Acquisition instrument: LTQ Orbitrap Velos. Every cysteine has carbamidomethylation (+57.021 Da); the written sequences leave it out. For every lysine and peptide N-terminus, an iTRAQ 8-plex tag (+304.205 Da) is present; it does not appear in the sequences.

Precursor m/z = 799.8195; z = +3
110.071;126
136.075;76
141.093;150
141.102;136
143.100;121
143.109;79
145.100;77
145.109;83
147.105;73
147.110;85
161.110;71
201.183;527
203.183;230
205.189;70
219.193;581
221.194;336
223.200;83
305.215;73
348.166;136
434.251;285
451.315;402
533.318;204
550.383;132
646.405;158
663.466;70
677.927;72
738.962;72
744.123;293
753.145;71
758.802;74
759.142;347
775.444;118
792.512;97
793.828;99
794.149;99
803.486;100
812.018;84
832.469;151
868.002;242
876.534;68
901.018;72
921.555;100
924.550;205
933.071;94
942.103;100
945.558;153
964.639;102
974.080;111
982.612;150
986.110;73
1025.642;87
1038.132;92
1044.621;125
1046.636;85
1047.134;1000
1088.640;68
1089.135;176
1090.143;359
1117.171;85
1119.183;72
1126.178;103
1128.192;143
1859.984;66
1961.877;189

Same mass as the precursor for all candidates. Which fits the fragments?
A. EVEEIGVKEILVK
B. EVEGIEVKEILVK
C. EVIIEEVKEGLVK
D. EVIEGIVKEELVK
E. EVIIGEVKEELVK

D.

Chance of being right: 0.99
Fragment matches: whole tag at 305.215 | b1+ at 434.251 | y1+ at 451.315 | b2+ at 533.318 | y2+ at 550.383 | b3+ at 646.405 | y3+ at 663.466 | b8++ at 738.962 | b4+ at 775.444 | y4+ at 792.512 | precursor-H2O+++ at 793.828 | precursor-NH3+++ at 794.149 | b9++ at 803.486 | y9++ at 812.018 | b5+ at 832.469 | b10++ at 868.002 | y10++ at 876.534 | y5+ at 921.555 | b11++ at 924.550 | y11++ at 933.071 | b6+ at 945.558 | b12++ at 974.080 | y12++ at 982.612 | b7+ at 1044.621